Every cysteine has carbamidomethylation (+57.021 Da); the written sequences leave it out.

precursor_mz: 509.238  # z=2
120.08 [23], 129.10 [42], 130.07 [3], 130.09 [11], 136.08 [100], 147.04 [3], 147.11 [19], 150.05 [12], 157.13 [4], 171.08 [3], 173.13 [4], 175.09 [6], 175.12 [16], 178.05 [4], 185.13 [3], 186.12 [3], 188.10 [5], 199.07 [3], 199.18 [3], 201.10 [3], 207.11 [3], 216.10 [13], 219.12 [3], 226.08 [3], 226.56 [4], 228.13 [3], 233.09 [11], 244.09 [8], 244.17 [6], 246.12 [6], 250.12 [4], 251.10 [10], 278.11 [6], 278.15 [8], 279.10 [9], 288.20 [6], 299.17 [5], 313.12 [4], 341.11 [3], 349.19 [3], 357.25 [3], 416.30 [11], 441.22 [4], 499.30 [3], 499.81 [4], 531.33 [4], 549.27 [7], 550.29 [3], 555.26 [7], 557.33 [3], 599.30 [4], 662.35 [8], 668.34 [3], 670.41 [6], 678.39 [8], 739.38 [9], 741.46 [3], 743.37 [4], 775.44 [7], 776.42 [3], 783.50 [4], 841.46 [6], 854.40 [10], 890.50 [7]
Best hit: YDAINYMK
Match probability: 0.99
PTMs: none | Backbone bonds with an ion: 7 of 7 | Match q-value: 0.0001 | Protein match: Glycosidase (Ferpe_0279, H9UA77) | Protein positions: 106-113 | Organism: Fervidobacterium pennivorans | Neutral mass: 1016.461 Da
Assignments:
147.11 → y1 +K
278.15 → y2 +M
441.22 → y3 +Y
555.26 → y4 +N
668.34 → y5 +I
739.38 → y6 +A
854.40 → y7 +D
279.10 → b2 +YD
129.10 → y1-H2O
130.09 → y1-NH3
251.10 → a2
299.17 → internal AIN
136.08 → Imm-Y

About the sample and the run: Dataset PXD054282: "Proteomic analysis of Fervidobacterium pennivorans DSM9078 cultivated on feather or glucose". The sample comes from Fervidobacterium pennivorans DSM 9078. The sample: strain: DSM 9078; genome: CP003260. Digestion was done with trypsin. The peptides were measured on Orbitrap Exploris 480.